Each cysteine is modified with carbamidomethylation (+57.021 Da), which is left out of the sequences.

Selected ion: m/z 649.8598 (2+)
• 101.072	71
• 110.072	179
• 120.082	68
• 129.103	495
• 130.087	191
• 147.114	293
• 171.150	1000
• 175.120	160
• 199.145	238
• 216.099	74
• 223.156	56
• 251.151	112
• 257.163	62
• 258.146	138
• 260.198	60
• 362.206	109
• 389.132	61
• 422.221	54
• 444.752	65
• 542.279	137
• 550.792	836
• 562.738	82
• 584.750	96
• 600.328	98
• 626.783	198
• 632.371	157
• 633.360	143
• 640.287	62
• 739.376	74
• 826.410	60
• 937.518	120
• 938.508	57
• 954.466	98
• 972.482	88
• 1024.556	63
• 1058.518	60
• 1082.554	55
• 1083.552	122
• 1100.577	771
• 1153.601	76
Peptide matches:
#1 VVPDREIQSQK	confident, 99%
Mods: none; Molecular formula: C55H95N17O19; Calculated mass: 1297.6990 Da; Bond coverage: 6 of 10; Protein match: Small ribosomal subunit protein uS9m (MRPS9, O94150); Residues: 128-138; Neutral mass: 1297.705 Da
Peak identities: 101.072: immonium Q | 129.103: y1-H2O | 130.087: y1-NH3 | 147.114: y1 | 171.150: a2 | 199.145: b2 | 216.099: QS internal | 257.163: y2-H2O | 258.146: y2-NH3 | 362.206: y3 | 444.752: y7(2+) | 542.279: y9-NH3(2+) | 550.792: y9(2+) | 600.328: y10(2+) | 739.376: PDREIQ internal | 937.518: b8 | 1024.556: b9 | 1083.552: y9-NH3 | 1100.577: y9

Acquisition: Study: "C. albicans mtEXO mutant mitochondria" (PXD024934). Sampled organism(s): Candida albicans. Recorded for this sample: material: isolated mitochondria; extract: FASP trypsin digest. The protease here was trypsin. Instrument = LTQ Orbitrap Elite; fragmentation = HCD.